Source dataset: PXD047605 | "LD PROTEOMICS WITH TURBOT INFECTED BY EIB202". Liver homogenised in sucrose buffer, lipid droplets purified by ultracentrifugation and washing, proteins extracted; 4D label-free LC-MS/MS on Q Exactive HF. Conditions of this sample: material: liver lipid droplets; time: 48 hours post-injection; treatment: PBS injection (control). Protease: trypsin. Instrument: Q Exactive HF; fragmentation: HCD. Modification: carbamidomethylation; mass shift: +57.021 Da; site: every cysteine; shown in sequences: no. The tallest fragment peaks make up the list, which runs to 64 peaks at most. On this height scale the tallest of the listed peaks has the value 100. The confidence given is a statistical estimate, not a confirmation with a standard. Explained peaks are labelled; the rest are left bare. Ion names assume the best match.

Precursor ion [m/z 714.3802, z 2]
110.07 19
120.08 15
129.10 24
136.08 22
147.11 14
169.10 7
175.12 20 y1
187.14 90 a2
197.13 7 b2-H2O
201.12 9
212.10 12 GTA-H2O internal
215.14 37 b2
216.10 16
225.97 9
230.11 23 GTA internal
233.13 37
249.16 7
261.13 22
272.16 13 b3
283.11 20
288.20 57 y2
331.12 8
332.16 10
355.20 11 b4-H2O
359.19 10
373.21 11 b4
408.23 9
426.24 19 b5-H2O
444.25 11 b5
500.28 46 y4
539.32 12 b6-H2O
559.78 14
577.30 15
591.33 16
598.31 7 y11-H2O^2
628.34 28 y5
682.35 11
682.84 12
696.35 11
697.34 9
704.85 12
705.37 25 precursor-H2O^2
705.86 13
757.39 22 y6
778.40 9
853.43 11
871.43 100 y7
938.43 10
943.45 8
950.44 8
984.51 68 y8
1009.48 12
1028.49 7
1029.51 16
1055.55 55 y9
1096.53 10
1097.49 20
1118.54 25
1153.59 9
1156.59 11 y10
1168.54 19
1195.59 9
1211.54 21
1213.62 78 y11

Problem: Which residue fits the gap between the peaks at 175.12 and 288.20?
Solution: Gap 113.08: leucine or isoleucine (L/I), residue mass 113.08.

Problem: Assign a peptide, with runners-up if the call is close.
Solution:
1. TLGTAINEQPDLR | 99%

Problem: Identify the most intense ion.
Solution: Identity of m/z 871.43: y7 - the last 7 residues (NEQPDLR), charge 1+.

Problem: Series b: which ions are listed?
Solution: b2, b3, b4 and b5.